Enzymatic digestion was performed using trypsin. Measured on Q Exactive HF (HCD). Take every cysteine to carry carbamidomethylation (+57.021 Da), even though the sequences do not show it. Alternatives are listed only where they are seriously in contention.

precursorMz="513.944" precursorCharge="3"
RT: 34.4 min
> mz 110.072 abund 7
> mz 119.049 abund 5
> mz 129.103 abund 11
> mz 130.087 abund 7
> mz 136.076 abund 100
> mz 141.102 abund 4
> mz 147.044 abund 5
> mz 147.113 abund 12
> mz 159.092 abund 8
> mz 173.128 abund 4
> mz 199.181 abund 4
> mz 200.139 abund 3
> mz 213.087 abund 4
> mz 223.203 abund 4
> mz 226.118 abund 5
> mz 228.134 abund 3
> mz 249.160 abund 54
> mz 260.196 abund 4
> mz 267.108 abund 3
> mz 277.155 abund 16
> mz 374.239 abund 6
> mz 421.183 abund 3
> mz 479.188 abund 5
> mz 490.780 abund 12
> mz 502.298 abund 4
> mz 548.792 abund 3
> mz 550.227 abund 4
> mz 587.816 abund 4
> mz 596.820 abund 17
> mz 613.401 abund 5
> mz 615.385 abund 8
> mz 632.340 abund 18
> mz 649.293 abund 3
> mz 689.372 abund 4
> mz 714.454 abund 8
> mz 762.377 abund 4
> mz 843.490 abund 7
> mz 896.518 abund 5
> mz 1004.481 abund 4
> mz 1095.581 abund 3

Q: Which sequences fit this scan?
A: YLAPDHEVLQNIK, 99%

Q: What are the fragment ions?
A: 147.11 is y1 +K, 260.20 is y2 +I, 374.24 is y3 +N, 502.30 is y4 +Q, 615.39 is y5 +L, 714.45 is y6 +V, 843.49 is y7 +E, 490.78 is y8^2+ +H, 1095.58 is y9 +D, 596.82 is y10^2+ +P, 632.34 is y11^2+ +A, 277.16 is b2 +YL, 129.10 is y1-H2O, 130.09 is y1-NH3, 587.82 is y10-H2O^2+, 249.16 is a2, 200.14 is int. NI-CO, 213.09 is int. PD, 228.13 is int. NI, 267.11 is int. HE, 421.18 is int. APDH, 479.19 is int. PDHE, 110.07 is imm H, 136.08 is imm Y